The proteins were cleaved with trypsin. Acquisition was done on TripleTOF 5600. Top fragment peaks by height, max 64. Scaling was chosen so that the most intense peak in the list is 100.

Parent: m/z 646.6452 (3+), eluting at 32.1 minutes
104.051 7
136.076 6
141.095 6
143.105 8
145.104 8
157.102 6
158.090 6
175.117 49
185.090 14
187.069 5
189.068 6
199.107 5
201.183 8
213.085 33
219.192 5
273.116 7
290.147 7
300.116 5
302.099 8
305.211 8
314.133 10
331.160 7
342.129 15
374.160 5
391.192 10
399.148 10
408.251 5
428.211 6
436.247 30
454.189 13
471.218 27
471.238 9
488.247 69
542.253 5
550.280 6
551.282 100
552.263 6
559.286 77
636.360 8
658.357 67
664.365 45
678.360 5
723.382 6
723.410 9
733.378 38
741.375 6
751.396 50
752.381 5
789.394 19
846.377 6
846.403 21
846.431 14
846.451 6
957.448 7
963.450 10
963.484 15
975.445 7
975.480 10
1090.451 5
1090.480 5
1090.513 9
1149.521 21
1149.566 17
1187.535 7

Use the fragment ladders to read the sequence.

Neutral precursor mass: 1936.914 Da, from m/z 646.6452 at charge 3+.

Beginning at water plus a proton (19.018), read the y ions from the C-terminus:
y1 175.117: +156.099 = R
y2 290.147: +115.030 = D
y3 391.192: +101.045 = T
y4 488.247: +97.055 = P
y5 559.286: +71.039 = A
y6 658.357: +99.071 = V
y7 789.394: +131.037 = M
y8 846.403: +57.009 = G
y9 975.445: +129.042 = E
y10 1090.480: +115.035 = D
y11 1187.535: +97.055 = P
Final y -> MH+: 750.39 = a gap that this step does not resolve

b-ion series, N-terminus onward, starting at 1.007 (a proton):
b1 436.247: +435.240 = M with the terminal +304.21
b2 551.282: +115.035 = D
b3 664.365: +113.083 = L/I
b4 751.396: +87.031 = S
b6 963.484: +212.088 = possibly D + P (order not shown)

With a calculated mass of 1936.918 Da, (+304.21)-MDLSPDEGMVAPTDR is the matched peptide. The masses do not tell L from I, so that choice is not read from the ladders.

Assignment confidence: 99%
Assignments: Imm-M at 104.051, y1-NH3 at 158.090, y1 at 175.117, int SP at 185.090, int EG at 187.069, int GM at 189.068, int PT at 199.107, int PD at 213.085, y2-NH3 at 273.116, y2 at 290.147, int SPD at 300.116, int DEG at 302.099, tag ion at 305.211, int PTD at 314.133, int PDE at 342.129, y3-NH3 at 374.160, y3 at 391.192, int PDEG at 399.148, a1 at 408.251, b1 at 436.247, y4-NH3 at 471.218, y4 at 488.247, y5-NH3 at 542.253, b2 at 551.282, y5 at 559.286, a3 at 636.360, y6 at 658.357, b3 at 664.365, b4-H2O at 733.378, b4 at 751.396, y7 at 789.394, y8 at 846.403, y9-H2O at 957.448, b6 at 963.484, y9 at 975.445, y10 at 1090.480, b8 at 1149.521, y11 at 1187.535